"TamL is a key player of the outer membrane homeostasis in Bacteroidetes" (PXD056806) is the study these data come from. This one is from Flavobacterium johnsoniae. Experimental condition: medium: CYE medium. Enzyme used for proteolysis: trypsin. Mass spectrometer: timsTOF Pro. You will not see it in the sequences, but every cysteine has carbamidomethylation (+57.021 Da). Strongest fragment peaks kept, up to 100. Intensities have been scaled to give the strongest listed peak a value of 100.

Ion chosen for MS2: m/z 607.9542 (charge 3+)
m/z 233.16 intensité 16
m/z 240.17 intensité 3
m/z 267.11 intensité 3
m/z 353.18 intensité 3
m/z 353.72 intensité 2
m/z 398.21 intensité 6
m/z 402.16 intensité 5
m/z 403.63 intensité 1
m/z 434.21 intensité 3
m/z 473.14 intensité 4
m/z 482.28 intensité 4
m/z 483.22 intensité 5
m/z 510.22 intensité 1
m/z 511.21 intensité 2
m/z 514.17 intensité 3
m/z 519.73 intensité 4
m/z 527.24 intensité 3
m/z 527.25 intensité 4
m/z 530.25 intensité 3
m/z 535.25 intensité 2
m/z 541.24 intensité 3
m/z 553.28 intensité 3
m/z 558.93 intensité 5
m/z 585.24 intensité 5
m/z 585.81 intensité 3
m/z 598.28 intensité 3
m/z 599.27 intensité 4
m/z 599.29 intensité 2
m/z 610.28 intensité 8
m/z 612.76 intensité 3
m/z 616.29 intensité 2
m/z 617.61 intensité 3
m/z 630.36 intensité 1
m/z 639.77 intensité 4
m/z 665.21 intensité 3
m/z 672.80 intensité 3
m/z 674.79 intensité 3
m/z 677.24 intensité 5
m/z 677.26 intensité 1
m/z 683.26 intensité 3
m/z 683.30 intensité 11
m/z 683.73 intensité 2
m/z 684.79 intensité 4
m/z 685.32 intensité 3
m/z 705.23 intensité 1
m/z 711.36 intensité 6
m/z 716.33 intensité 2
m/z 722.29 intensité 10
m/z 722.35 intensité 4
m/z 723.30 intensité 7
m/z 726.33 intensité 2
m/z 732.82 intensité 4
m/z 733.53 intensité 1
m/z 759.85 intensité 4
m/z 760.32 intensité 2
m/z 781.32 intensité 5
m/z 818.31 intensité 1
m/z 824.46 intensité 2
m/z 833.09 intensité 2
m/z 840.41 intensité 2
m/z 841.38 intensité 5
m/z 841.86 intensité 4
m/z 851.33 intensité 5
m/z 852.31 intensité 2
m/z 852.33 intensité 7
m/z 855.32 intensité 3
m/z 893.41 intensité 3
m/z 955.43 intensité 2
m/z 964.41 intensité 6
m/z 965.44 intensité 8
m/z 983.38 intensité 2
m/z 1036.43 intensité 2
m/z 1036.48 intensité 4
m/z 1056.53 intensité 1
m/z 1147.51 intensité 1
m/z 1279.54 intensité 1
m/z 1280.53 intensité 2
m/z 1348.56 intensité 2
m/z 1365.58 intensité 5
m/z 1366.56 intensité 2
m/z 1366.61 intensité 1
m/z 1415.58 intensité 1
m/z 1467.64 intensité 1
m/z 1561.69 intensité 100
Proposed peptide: FIPVSNEALEDCHYK
Probability: 99%
Modifications: only the fixed ones
Molecular formula: C81H120N20O26S
Monoisotopic mass: 1820.8403 Da
Mass error: +0.2 ppm
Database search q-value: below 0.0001
Order not fixed by the main ion series: N6-A8, D11-K15
Annotation: 1561.69 y13, 233.16 a2, 683.30 y11^2+, 722.29 y5, 964.41 y7, 402.16 internal SNEA, 851.33 y6, 558.93 y14^3+, 1365.58 y11, 732.82 y12^2+, 639.77 y10^2+, 674.79 y11-NH3^2+, 598.28 internal PVSNEA, 1348.56 y11-NH3, 840.41 b8-H2O